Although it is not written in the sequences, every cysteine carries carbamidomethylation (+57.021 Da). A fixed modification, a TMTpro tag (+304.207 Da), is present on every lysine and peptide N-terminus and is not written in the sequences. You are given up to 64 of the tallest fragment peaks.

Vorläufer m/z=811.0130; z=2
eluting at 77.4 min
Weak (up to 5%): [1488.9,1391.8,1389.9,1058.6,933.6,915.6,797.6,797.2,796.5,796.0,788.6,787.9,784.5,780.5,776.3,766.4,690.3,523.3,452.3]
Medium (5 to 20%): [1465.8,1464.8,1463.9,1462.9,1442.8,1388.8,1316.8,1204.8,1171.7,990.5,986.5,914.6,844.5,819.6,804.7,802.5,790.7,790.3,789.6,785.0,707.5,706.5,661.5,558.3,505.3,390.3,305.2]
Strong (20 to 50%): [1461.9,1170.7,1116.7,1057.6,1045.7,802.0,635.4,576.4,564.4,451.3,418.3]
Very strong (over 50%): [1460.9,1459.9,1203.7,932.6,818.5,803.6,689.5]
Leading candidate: ISAIEPAALK, probability 99%
Mods: only the fixed ones | Chemical formula: C62[13C]14H131N13[15N]4O20 | Mass error: +0.4 ppm | Bonds covered: 9 of 9 | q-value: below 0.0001 | Protein: Putative ABC transporter integral membrane protein (KY5_0645, A0A291Q2B4) | Species: Streptomyces formicae | Residues the ladder does not order: none
Ion assignments:
803.6,y5
1203.7,y9
818.5,b5
689.5,b4
932.6,y6
418.3,b1
451.3,y1
1170.7,b9
576.4,b3
1045.7,y7
1057.6,b8
564.4,y2
635.4,y3
802.0,prec-18^2
1116.7,y8
505.3,b2
914.6,y6-18
1204.8,y9 isotope
986.5,b7
390.3,a1
819.6,b5 isotope
1171.7,b9 isotope
706.5,y4
804.7,y5 isotope
558.3,b3-18
661.5,a4
933.6,y6 isotope
523.3,y7^2
452.3,y1 isotope
1058.6,b8 isotope
690.3,b4 isotope

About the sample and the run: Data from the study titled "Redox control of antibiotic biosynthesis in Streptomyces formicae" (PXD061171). The specimen is from Streptomyces formicae. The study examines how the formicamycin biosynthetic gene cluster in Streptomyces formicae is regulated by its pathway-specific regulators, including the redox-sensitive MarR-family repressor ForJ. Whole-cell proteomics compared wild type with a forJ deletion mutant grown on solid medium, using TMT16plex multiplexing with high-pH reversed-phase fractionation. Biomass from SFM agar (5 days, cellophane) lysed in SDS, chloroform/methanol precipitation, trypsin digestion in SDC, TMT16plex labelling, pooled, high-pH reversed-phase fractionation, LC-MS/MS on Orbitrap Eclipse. Sample conditions: material: whole-cell biomass; medium: SFM agar; time: 5 days growth. The protease used was trypsin. Spectra were acquired by CID fragmentation; the instrument was Orbitrap Eclipse. The fragment scans are low resolution (about ±0.5 m/z).